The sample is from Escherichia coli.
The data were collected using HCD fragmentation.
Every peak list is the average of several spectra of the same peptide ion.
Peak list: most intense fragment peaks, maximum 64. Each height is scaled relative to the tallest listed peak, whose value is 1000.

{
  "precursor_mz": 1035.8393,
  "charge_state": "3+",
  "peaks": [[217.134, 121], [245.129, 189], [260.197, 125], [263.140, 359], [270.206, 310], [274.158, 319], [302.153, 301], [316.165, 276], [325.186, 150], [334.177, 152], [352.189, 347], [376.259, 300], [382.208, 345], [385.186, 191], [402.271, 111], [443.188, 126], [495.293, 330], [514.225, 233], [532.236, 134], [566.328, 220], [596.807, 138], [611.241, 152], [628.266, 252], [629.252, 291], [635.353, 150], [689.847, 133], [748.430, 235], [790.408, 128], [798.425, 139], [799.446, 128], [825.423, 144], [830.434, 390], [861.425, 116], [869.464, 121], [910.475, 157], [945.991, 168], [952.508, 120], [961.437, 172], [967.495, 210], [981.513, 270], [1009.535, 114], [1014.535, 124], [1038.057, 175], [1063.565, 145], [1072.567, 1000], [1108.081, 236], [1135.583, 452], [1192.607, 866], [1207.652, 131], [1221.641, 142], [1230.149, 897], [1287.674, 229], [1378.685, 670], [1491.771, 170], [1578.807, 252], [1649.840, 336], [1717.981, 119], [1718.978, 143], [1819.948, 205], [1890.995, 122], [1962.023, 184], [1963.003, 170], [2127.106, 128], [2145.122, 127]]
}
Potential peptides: {"(+226.08)-SGANPFAC(+57.02)IAAGIASLWGPAHGGANEAALK": "strong, 90%"}
PTMs: biotinylation on the N-terminus and carbamidomethylation on C8 | Matched intensity: 37% | Bond coverage: 14 of 29 | Protein match: Citrate synthase (gltA, P0ABH7) | Location: 245-274 | Taxon: Escherichia coli | Order not fixed by the main ion series: S1-C8, G12-I13, P19-A20, G22-E26, L29-K30
Assigned peaks:
260.20 y2+
402.27 y4+
830.43 y9+
967.50 y10+
1135.58 y12+
1192.61 y13+
596.81 y13++
1378.69 y14+
689.85 y14++
1491.77 y15+
1578.81 y16+
1649.84 y17+
825.42 y17++
1819.95 y19+
910.48 y19++
1891.00 y20+
945.99 y20++
1962.02 y21+
981.51 y21++
1038.06 y22++
316.17 internal PFA
1963.00 y21+ 13C